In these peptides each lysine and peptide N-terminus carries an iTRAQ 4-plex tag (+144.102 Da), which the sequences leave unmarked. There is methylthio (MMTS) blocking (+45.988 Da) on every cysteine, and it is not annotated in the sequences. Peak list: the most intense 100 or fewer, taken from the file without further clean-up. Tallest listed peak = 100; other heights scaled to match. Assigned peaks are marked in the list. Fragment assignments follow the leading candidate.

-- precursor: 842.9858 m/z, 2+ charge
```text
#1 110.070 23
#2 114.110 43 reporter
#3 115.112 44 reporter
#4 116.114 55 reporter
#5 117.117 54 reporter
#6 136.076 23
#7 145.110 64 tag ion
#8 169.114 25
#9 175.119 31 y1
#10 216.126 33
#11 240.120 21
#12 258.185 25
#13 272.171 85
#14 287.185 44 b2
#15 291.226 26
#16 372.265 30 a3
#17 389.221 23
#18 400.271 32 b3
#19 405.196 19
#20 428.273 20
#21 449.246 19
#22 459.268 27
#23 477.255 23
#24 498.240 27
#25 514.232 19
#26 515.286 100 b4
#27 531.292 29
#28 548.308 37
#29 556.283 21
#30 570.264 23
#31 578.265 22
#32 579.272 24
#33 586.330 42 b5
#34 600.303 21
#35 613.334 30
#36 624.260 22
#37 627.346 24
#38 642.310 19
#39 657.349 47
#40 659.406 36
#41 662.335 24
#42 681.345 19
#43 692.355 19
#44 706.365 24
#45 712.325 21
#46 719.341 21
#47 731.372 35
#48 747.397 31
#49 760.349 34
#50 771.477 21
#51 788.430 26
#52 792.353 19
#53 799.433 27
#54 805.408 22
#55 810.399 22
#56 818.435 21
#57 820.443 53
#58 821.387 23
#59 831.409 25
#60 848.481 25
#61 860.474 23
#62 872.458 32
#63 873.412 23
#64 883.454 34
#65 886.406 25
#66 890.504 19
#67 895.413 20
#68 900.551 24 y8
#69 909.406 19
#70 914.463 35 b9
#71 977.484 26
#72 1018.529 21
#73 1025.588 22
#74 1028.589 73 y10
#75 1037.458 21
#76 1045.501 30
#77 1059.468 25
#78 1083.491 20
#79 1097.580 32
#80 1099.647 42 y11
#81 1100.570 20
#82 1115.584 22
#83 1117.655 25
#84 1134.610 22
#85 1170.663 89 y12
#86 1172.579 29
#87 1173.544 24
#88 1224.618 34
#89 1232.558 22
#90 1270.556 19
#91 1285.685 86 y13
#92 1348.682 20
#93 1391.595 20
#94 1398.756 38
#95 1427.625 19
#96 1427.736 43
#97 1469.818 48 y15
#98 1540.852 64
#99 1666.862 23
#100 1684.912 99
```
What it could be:
  AAIDAAGAEIVTVALR - near certain
Modifications: only the fixed ones; Elemental formula: C71[13C]3H129N20[15N]O23; Calculated monoisotopic mass: 1683.9641 Da; Precursor error: -4.2 ppm; Matched intensity: 29%; Organism: Acidithiobacillus ferrooxidans; Order not fixed by the main ion series: G7-A8, I10-L15

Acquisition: Species: Acidithiobacillus ferrooxidans ATCC 53993. Proteolysis was carried out with trypsin. Recorded on TripleTOF 5600.